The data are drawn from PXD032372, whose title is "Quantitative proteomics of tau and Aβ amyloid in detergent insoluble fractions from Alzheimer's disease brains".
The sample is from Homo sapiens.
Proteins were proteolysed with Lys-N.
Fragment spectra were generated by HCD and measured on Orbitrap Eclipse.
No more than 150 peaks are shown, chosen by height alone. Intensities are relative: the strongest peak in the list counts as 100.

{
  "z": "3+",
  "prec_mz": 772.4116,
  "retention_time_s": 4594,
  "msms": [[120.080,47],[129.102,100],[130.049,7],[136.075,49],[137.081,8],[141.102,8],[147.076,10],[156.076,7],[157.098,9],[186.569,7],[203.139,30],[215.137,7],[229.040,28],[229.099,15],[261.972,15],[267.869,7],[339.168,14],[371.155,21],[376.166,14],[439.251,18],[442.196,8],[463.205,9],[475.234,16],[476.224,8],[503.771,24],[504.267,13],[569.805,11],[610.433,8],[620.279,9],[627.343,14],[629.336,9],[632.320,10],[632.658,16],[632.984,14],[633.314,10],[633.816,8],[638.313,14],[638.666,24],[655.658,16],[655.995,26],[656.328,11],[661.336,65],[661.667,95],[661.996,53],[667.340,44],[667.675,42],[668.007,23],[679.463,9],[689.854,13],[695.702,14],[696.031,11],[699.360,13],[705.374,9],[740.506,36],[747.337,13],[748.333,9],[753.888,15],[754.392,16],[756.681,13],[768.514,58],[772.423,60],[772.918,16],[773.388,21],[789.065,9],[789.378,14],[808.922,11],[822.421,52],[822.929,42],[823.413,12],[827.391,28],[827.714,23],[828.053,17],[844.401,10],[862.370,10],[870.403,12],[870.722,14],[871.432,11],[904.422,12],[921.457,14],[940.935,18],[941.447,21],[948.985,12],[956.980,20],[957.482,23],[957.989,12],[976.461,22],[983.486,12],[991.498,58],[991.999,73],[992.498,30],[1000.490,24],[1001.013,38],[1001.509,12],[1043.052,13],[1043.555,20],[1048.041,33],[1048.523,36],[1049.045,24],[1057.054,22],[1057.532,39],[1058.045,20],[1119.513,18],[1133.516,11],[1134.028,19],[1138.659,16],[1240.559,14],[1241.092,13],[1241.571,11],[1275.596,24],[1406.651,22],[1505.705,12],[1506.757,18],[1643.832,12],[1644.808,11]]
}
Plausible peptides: {"KDGNVLLHEMQIQHPTASLIA": "99%"}
Modifications: none
Formula: C101H167N29O31S
Bonds covered: 10 of 20
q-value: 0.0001
Protein: T-complex protein 1 subunit zeta (CCT6A, P40227)
Location: 58-78
Protein's organism: Homo sapiens
Residues the ladder does not order: K1-L6, L7-H8, M10-I12, P15-T16, I20-A21
Labelled peaks: y(2) at 203.139, b(8) 2+ at 439.251, b(9) 2+ at 503.771, b(6) at 627.343, b(12) 2+ at 689.854, b(13) 2+ at 753.888, b(13) 2+ isotope at 754.392, b(14) 2+ at 822.421, b(14) 2+ isotope at 822.929, b(16) 2+ at 921.457, b(17) 2+ at 956.980, b(17) 2+ isotope at 957.482, b(17) 2+ 2nd isotope at 957.989, b(18)-H2O 2+ at 991.498, b(18)-H2O 2+ isotope at 991.999, b(18)-H2O 2+ 2nd isotope at 992.498, b(18) 2+ at 1000.490, b(19)-H2O 2+ at 1048.041, b(19)-NH3 2+ at 1048.523, b(19) 2+ at 1057.054, b(13) at 1506.757, b(14) at 1643.832
Apparently also in the isolation window: KRVIISAPSADAPMFVMGVNHEKYDNSL, 4+, precursor 773.14. Ions: b(5) at 610.433, b(11) at 1138.659, y(11) at 1275.596, y(13) at 1505.705